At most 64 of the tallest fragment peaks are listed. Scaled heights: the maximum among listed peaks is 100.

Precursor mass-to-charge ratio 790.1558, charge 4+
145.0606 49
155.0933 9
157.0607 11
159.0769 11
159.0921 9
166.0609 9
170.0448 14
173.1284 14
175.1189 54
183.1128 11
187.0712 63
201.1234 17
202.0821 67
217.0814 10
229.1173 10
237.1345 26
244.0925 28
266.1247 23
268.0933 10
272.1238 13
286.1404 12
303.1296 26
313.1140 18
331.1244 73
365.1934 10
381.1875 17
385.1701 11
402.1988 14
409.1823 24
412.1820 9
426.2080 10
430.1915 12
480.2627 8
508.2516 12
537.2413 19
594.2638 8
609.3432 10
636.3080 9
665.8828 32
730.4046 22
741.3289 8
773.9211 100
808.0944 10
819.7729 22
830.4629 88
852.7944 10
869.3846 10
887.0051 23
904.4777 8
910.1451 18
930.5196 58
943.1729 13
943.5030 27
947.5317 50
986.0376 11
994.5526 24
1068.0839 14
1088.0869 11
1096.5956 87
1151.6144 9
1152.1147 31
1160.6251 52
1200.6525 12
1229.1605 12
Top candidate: SGGEVGDVHQGFQSLLSEINRPGTQYLLR - secure
Modifications: none
Molecular formula: C137H217N41O45
Calculated mass: 3156.5952 Da
Mass error: -0.4 ppm
Share of listed intensity explained: 87%
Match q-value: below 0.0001
From protein: Serpin B6 (SERPINB6, A0A9L0SEM8)
Species: Equus caballus
Ion assignments: 145.0606 (b2); 159.0769 (internal GT); 173.1284 (internal SL-CO); 175.1189 (y1); 183.1128 (internal SL-H2O); 187.0712 (internal GE); 201.1234 (internal SL); 202.0821 (b3); 217.0814 (internal SE); 229.1173 (internal EV); 237.1345 (internal VH); 244.0925 (internal GGE); 266.1247 (internal HQ); 272.1238 (internal VGD); 286.1404 (internal GEV); 303.1296 (a4); 313.1140 (b4-H2O); 331.1244 (b4); 365.1934 (internal VHQ); 402.1988 (a5); 409.1823 (internal GDVH); 412.1820 (b5-H2O); 430.1915 (b5); 609.3432 (y10²⁺); 665.8828 (y11²⁺); 730.4046 (y12²⁺); 773.9211 (y13²⁺); 819.7729 (y21³⁺); 830.4629 (y14²⁺); 852.7944 (y22³⁺); 887.0051 (y15²⁺); 910.1451 (y24³⁺); 930.5196 (y16²⁺); 943.1729 (y25³⁺); 943.5030 (y25³⁺ isotope); 947.5317 (y8); 986.0376 (y17-NH3²⁺); 994.5526 (y17²⁺); 1068.0839 (y18²⁺); 1088.0869 (y19-NH3²⁺); 1096.5956 (y19²⁺); 1151.6144 (y20-H2O²⁺); 1152.1147 (y20-NH3²⁺); 1160.6251 (y20²⁺); 1200.6525 (y10-NH3); 1229.1605 (y21²⁺)

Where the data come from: The sample analysed here came from Equus caballus. Cleavage enzyme: trypsin. Fragmented using HCD.